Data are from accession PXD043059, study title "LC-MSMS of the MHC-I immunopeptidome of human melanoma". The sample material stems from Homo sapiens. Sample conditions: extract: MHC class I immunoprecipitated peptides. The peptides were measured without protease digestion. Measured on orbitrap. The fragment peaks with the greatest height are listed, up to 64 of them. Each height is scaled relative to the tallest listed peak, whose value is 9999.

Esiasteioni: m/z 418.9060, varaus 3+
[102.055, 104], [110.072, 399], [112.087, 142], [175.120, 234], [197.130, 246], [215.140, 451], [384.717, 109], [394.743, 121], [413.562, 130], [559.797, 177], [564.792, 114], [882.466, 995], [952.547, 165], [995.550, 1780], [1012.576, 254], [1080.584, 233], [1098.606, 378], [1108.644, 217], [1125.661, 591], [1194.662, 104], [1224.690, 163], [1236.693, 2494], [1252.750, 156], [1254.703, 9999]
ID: EILNRSPRNR
Conf.: strong
Modifications: none
Calculated monoisotopic mass: 1253.6953 Da
Matched intensity: 76%
Bonds covered: 3 of 9
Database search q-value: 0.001
Source protein: Calnexin (CANX, P27824)
Residues: 578-587
Neutral mass: 1253.696 Da
Marked peaks: 102.06: a(1), 112.09: imm R-NH3, 175.12: y(1), 215.14: a(2), 384.72: y(6)-NH3(2+), 882.47: y(7)-NH3, 995.55: y(8)-NH3, 1012.58: y(8), 1080.58: b(9), 1108.64: y(9)-NH3, 1125.66: y(9), 1254.70: p